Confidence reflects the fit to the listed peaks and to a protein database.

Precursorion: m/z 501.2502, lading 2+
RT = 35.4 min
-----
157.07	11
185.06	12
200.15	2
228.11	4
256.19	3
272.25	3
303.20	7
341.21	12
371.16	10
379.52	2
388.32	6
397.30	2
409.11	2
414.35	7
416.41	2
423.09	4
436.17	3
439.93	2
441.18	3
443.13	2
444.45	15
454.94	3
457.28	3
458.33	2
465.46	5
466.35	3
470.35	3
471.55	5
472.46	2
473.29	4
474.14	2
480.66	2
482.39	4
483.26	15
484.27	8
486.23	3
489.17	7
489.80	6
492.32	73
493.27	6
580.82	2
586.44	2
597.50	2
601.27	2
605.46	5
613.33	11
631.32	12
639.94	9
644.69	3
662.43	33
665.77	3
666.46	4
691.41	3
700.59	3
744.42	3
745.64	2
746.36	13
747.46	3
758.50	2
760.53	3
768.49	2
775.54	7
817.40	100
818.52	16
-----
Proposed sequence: AIADSFYSK - very high, 99%
Theoretical neutral mass: 1000.4866 Da; Precursor error: -0.7 ppm; Cleavages seen: 5 of 8; Neutral mass: 1000.486 Da; Residues whose order the peaks leave open: A1-I2, S5-F6, S8-K9
Fragment ions: y3+ (397.30); y5+ (631.32); y6+ (746.36); y7+ (817.40); b2+ (185.06); b3+ (256.19); b4+ (371.16); b7+ (768.49); y5-H2O+ (613.33); a2+ (157.07); a3+ (228.11); p-H2O++ (492.32); y6+ isotope (747.46); y7+ isotope (818.52)

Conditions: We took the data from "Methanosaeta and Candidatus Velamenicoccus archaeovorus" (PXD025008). Experimental condition: run type: fraction series; organism: Methanosaeta and Candidatus Velamenicoccus archaeovorus (enrichment culture); material: cells; medium: methanogenic medium with limonene as carbon source; fraction: gel slice 02. Protease used: trypsin. Spectra were acquired by CID fragmentation; the instrument was LTQ Orbitrap Velos. Low-resolution MS/MS; allow 0.5 m/z on fragment masses.